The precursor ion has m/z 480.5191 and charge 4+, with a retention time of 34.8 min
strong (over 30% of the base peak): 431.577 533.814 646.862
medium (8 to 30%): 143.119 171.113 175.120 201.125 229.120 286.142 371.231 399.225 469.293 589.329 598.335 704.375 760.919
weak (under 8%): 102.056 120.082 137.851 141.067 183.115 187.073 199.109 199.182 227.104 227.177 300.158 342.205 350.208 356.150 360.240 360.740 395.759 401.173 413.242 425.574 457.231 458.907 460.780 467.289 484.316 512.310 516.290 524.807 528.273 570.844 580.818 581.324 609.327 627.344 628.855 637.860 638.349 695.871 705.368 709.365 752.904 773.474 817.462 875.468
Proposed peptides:
  VADLLDPEEFAFKLRR, 0.99
PTMs: none
Molecular formula: C88H139N23O25
Precursor error: +8.3 ppm
Bond coverage: 11 of 15
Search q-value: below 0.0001
Protein: Adenylosuccinate synthetase (purA, A0A8S0WE23)
Location: 147-162
Organism: Acididesulfobacillus acetoxydans
Assigned peaks:
646.862  y10++
533.814  y8++
431.577  y10+++
598.335  y9++
704.375  y11++
201.125  DL-CO internal
469.293  y7++
760.919  y12++
286.142  b3
143.119  a2
229.120  DL internal
399.225  b4
171.113  b2
175.120  y1
589.329  y9-H2O++
371.231  a4
638.349  y10-NH3++
524.807  y8-H2O++
300.158  ADL internal
227.104  PE internal
395.759  y6++
102.056  imm. E
199.109  PE-CO internal
627.344  b6
637.860  y10-H2O++
512.310  b5
413.242  ADLL internal
120.082  imm. F
484.316  a5
342.205  DLL internal
817.462  y13++
199.182  LL-CO internal
460.780  y7-NH3++
356.150  PEE internal
187.073  AD internal
457.231  DLLD internal
360.240  y5++
609.327  b6-H2O
227.177  LL internal

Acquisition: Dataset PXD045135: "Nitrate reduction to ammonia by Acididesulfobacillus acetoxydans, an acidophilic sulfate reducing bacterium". The sample material stems from Acididesulfobacillus acetoxydans. The digest was prepared with trypsin. Mass spectrometer: Orbitrap Exploris 480. Fragmentation method: HCD.